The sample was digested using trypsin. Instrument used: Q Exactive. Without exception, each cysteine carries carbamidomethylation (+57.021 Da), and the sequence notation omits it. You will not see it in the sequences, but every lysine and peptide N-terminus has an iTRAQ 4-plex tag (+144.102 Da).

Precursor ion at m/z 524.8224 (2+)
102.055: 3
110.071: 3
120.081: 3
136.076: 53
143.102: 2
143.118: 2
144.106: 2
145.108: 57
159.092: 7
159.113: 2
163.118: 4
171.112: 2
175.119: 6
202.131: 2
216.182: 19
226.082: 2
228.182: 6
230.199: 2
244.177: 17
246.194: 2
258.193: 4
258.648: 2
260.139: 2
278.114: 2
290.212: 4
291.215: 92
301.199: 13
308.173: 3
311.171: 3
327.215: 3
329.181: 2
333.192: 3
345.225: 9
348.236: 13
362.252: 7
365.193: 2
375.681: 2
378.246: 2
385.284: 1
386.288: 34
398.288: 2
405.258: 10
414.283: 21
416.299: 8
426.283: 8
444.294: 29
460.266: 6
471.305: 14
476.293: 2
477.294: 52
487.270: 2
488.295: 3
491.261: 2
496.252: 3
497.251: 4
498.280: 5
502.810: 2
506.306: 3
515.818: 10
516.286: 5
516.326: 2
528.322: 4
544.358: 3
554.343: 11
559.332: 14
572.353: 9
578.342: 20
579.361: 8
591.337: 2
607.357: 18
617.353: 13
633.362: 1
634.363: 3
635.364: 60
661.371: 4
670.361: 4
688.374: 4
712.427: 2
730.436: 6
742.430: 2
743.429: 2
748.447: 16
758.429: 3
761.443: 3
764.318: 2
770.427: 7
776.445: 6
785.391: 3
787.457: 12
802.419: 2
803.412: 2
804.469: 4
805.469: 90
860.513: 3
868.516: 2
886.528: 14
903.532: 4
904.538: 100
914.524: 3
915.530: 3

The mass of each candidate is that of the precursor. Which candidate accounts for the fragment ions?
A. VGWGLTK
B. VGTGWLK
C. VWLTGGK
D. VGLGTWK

Option D.

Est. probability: 99%
Peak labels:
291.215 y1+
805.469 y6+
635.364 y4+
145.108 cleaved tag
477.294 y2+
386.288 a3+
414.283 b3+
578.342 y3+
216.182 a1+
244.177 b1+
748.447 y5+
471.305 b4+
301.199 b2+
617.353 y4-H2O+
787.457 y6-H2O+
554.343 b5-H2O+
515.818 precursor-H2O++
572.353 b5+
159.092 immonium W
460.266 y2-NH3+
730.436 y5-H2O+
544.358 a5+
758.429 b6+
329.181 internal GLGT
171.112 internal GL
143.118 internal GL-CO